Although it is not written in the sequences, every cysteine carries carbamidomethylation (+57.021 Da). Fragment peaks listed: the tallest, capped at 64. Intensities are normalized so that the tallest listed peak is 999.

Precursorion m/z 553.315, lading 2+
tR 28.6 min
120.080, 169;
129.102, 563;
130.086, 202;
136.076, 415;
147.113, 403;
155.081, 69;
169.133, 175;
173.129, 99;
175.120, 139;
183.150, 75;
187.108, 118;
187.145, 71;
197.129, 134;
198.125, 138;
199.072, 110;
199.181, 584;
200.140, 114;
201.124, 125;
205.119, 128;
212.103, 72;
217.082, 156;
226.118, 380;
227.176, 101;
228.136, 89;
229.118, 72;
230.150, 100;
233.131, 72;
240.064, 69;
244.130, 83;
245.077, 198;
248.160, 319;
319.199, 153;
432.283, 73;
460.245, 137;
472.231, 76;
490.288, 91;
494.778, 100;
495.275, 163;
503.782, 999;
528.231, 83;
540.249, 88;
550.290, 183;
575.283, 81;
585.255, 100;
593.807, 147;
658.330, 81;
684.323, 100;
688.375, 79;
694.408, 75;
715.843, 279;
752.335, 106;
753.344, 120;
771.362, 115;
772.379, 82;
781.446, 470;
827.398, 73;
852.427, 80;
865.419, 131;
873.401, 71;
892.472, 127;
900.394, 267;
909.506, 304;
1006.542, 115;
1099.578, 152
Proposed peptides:
- VPQSYVLATK [99%]
Chemical formula: C51H84N12O15; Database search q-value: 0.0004; Measured neutral mass: 1104.615 Da
Annotation: y1 (147.113), y2 (248.160), y3 (319.199), y4 (432.283), y6 (694.408), y7 (781.446), y8 (909.506), y9^2+ (503.782), b2 (197.129), b5 (575.283), y1-H2O (129.102), y1-NH3 (130.086), y2-H2O (230.150), y8-NH3 (892.472), y9-H2O^2+ (494.778), y9-NH3^2+ (495.275), a2 (169.133), internal PQ-CO (198.125), internal PQ (226.118), imm. Y (136.076)

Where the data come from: Cysts and early stolons lysed, reduced/alkylated, proteolytically digested and cleaned up; label-free LC-MS/MS on an Orbitrap instrument; data processed in Proteome Discoverer. Sample conditions: organism: Turritopsis sp; material: early stolon; treatment: mechanical injury. For digestion, trypsin was used. Spectra were recorded on LTQ Orbitrap using HCD fragmentation.